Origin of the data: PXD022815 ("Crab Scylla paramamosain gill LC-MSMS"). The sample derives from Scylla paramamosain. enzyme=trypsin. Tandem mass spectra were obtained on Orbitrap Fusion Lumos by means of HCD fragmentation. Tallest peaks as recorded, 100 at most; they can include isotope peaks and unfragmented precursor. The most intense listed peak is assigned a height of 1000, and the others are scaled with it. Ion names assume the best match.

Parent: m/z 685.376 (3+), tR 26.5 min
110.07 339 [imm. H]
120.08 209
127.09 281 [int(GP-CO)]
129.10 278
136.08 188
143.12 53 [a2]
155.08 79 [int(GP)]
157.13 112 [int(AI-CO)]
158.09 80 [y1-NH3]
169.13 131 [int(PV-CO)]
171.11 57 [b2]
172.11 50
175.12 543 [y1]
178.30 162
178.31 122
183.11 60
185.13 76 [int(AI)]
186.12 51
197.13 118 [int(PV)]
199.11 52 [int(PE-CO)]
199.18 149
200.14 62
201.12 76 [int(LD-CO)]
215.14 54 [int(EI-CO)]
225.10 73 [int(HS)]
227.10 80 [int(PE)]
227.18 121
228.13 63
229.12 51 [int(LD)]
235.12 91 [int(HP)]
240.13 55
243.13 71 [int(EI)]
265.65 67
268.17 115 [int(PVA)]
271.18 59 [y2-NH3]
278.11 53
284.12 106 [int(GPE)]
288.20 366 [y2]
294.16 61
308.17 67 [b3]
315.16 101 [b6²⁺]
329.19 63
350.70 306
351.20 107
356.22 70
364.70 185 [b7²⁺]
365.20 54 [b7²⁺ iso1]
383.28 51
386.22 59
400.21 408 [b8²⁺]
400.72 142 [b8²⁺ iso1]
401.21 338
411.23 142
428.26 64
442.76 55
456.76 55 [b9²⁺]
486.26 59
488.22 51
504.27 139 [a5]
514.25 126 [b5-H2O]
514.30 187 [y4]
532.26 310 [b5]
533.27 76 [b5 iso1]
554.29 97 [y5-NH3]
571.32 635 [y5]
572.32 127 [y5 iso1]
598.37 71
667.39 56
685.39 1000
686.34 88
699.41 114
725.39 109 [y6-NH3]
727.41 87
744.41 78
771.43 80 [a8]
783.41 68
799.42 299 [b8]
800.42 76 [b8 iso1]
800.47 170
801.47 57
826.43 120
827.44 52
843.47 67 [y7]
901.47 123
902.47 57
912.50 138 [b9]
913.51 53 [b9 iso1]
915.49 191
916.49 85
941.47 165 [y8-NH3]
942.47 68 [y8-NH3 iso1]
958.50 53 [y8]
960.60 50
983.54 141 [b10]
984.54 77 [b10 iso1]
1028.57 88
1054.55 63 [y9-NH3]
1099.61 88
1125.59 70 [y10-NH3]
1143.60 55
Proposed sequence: IGHSHPVAIALDTK(+43.01)GPEIR - 85% or none of these - 15%
Molecular formula: C90H148N28O27; Monoisotopic mass: 2053.1069 Da; Explained intensity: 55%; Backbone bonds with an ion: 14 of 18; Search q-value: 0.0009; Observed mass: 2053.106 Da; Stretches of unproven order: I1-G2, S4-H5, T13-K14, P16-E17